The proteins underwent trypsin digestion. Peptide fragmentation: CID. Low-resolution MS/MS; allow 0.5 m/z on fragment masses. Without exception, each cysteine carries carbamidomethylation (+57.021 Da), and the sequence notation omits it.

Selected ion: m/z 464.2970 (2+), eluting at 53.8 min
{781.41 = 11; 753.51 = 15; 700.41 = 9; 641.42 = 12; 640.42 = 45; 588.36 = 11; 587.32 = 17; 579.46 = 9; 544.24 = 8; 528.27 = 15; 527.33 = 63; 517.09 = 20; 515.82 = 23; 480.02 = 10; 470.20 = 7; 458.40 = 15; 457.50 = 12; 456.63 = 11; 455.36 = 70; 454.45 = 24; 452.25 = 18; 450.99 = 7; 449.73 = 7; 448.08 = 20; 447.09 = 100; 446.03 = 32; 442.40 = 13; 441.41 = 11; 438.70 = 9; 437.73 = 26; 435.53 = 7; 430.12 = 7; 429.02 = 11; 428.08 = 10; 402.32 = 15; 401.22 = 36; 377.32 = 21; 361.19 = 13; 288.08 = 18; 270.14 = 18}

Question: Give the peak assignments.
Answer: {"470.20": "y4", "527.33": "y5", "640.42": "y6", "753.51": "y7", "377.32": "y7++", "288.08": "b3", "401.22": "b4", "781.41": "b8", "270.14": "b3-H2O", "455.36": "precursor-H2O++", "528.27": "y5 isotope", "641.42": "y6 isotope"}

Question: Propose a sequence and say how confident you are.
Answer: SSILGPLIK
Probability correct: 99%

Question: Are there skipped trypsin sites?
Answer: Missed sites: 0.